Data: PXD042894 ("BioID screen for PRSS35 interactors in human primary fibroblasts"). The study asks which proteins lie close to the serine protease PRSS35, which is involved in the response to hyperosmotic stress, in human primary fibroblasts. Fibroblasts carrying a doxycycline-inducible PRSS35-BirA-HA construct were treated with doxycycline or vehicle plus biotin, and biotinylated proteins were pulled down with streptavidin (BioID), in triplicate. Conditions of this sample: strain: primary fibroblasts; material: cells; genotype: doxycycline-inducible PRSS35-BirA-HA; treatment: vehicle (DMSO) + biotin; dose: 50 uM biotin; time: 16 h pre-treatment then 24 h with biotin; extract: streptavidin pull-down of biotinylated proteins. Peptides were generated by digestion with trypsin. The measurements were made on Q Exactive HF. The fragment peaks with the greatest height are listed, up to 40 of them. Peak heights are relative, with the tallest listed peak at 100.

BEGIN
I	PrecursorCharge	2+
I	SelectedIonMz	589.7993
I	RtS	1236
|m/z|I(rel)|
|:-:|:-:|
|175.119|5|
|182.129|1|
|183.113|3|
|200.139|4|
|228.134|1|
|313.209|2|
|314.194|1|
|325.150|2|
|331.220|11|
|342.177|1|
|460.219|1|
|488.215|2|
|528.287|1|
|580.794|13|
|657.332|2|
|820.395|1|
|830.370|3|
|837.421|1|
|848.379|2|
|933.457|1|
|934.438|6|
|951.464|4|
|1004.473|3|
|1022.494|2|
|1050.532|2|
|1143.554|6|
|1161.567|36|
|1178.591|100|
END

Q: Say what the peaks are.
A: 175.119 is y(1) +R, 331.220 is y(2) +R, 837.421 is y(6), 951.464 is y(7) +N, 1050.532 is y(8) +V, 228.134 is b(2) +QV, 342.177 is b(3) +N, 848.379 is b(7), 1004.473 is b(8) +R, 313.209 is y(2)-18, 314.194 is y(2)-17, 528.287 is y(4)-17, 657.332 is y(5)-17, 820.395 is y(6)-17, 933.457 is y(7)-18, 934.438 is y(7)-17, 325.150 is b(3)-17, 488.215 is b(4)-17, 830.370 is b(7)-18, 200.139 is a(2), 580.794 is p-18^2, 1178.591 is p

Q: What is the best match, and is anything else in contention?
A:
  QVNYEVDRR (99%)

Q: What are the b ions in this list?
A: b2, b3, b7 and b8.

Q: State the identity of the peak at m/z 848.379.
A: m/z 848.379 is labelled b(7), which refers to the first 7 residues (QVNYEVD), charge 1+.

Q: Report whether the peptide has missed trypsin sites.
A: Cleavage was missed after R8, for a total of 1.

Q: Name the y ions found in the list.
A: y1, y2, y6, y7 and y8.